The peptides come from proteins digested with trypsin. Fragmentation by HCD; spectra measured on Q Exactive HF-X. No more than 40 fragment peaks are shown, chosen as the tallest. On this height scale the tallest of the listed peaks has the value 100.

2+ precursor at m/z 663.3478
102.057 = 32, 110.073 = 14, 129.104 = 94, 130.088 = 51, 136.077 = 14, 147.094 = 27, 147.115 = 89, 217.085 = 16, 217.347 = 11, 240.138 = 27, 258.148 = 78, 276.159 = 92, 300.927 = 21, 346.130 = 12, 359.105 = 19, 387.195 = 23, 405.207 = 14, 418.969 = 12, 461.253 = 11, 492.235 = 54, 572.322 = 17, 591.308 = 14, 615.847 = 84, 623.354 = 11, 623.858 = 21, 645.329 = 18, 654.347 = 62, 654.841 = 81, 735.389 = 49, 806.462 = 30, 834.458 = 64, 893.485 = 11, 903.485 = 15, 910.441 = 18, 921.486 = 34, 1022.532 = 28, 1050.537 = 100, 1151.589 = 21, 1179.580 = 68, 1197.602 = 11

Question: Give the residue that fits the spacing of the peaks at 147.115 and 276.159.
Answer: Measured gap 129.044 versus residue mass 129.043: a match to glutamate (E).

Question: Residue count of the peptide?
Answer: 12 residues.

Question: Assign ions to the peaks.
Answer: 102.06 Imm-E | 129.10 y1-H2O | 130.09 y1-NH3 | 136.08 Imm-Y | 147.12 y1 | 217.09 internal SE | 258.15 y2-H2O | 276.16 y2 | 346.13 internal SEE | 387.20 y3-H2O | 405.21 y3 | 461.25 b9++ | 492.24 y4 | 572.32 b6 | 591.31 y5 | 654.35 precursor-H2O++ | 654.84 precursor-NH3++ | 735.39 b7 | 806.46 a8 | 834.46 b8 | 903.49 b9-H2O | 921.49 b9 | 1050.54 b10 | 1151.59 a11 | 1179.58 b11

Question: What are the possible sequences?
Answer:
#1 RIGSGTYVSEEK (prob. 99%)